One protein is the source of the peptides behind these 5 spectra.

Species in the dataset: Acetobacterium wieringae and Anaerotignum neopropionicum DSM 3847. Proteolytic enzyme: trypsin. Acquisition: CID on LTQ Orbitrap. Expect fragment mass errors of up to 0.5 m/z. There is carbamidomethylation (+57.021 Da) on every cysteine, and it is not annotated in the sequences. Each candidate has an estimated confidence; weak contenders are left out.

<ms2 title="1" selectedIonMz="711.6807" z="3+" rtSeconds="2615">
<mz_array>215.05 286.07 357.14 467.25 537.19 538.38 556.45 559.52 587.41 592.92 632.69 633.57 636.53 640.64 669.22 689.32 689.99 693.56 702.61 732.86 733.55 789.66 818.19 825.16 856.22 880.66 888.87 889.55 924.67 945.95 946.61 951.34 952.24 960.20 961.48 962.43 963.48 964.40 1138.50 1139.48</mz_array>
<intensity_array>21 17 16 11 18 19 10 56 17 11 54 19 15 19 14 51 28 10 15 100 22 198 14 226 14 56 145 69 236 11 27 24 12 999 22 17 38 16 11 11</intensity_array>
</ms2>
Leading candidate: TLAAQALSIFGDHGDVMACR
P(correct): 99%
Ion assignments: 960.20 [y18++], 924.67 [y17++], 825.16 [y15++], 789.66 [y14++], 888.87 [y16++], 732.86 [y13++], 559.52 [y10++], 632.69 [y11++], 689.32 [y12++], 215.05 [b2]

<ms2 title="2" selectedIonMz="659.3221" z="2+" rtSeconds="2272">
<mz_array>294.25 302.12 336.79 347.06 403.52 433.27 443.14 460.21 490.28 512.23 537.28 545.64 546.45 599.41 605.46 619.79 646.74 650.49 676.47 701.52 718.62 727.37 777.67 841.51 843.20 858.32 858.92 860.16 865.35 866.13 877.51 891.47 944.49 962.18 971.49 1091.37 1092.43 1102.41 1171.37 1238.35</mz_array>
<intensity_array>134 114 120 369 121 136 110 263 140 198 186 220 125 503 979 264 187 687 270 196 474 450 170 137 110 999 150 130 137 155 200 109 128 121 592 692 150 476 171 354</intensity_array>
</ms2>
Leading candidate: TNMIMQSAFFK
P(correct): 99%
Ion assignments: 858.32 [y7], 650.49 [precursor-H2O++], 971.49 [y8], 599.41 [y5], 1102.41 [y9], 727.37 [y6], 347.06 [b3], 460.21 [b4], 877.51 [b8], 512.23 [y4], 1171.37 [b10], 294.25 [y2], 443.14 [b4-NH3]

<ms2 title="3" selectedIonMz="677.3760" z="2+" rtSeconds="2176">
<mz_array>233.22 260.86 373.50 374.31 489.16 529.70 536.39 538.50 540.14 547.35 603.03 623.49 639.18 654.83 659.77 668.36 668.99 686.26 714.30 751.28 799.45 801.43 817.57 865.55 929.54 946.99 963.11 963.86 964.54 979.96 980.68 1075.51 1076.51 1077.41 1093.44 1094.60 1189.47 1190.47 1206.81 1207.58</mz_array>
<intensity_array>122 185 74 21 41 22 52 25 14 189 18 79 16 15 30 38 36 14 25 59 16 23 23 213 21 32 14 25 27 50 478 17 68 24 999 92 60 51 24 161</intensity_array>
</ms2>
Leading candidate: FILDNQSYLIK
P(correct): 99%
Ion assignments: 1093.44 [y9], 980.68 [y8], 865.55 [y7], 547.35 [y9++], 260.86 [b2], 1207.58 [b10], 233.22 [a2], 623.49 [y5], 373.50 [y3], 751.28 [y6], 536.39 [y4], 489.16 [b4], 668.36 [precursor-H2O++], 964.54 [b8-NH3], 714.30 [b6-NH3], 1206.81 [y10], 801.43 [b7-NH3]

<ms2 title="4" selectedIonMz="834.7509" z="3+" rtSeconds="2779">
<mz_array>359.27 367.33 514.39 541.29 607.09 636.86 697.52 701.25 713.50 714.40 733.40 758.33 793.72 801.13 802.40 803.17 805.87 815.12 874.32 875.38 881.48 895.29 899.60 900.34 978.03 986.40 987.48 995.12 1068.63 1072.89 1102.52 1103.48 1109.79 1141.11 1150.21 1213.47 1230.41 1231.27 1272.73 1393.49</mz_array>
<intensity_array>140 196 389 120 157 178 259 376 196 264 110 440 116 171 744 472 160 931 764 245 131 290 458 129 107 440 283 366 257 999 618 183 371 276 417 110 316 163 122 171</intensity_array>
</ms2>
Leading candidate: TKEPGSLGEPLYQDICTVFYGK
P(correct): 99%
Ion assignments: 1072.89 [y19++], 815.12 [b15++], 874.32 [y7], 802.40 [y13++], 1102.52 [y9], 899.60 [b9], 758.33 [b14++], 1150.21 [b20++], 514.39 [y4], 701.25 [b13++], 1109.79 [b11], 995.12 [b18++], 1230.41 [y10], 895.29 [b16++ or y15++], 1141.11 [b20-H2O++], 714.40 [y6], 697.52 [y11++ or y6-NH3], 1068.63 [b19++], 875.38 [y7 13C], 713.50 [b7], 367.33 [y3], 1103.48 [y9 13C], 636.86 [b12++], 1393.49 [y11], 801.13 [y21+++], 1231.27 [y10 13C], 359.27 [b3], 881.48 [b9-H2O], 1272.73 [b12], 793.72 [y13-H2O++]

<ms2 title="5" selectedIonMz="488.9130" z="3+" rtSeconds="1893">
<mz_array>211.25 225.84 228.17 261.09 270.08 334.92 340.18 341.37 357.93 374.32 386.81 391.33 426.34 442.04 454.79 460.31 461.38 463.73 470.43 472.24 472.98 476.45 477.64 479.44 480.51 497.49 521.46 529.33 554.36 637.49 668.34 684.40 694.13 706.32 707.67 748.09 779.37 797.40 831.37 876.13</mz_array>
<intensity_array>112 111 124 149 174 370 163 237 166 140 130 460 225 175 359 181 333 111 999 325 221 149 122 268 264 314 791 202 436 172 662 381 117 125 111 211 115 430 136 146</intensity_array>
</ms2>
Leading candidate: GTAQNPDIFFQAR
P(correct): 99%
Ion assignments: 521.46 [y4], 668.34 [y5], 391.33 [y6++], 554.36 [y9++], 797.40 [b8], 684.40 [b7], 334.92 [y5++], 472.24 [b5], 497.49 [y8++], 472.98 [b9++], 340.18 [b4-H2O], 374.32 [y3], 228.17 [y2-H2O], 779.37 [b8-H2O], 463.73 [b9-H2O++]

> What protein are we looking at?
Pyruvate:ferredoxin oxidoreductase (nifJ, A0A1F2PLS7, Acetobacterium wieringae).

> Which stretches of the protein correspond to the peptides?
TLAAQALSIFGDHGDVMACR (115-134), GTAQNPDIFFQAR (217-229), TKEPGSLGEPLYQDICTVFYGK (330-351), TNMIMQSAFFK (557-567), FILDNQSYLIK (948-958).

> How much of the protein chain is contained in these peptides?
Sequence coverage is 7% (77 of 1174 residues).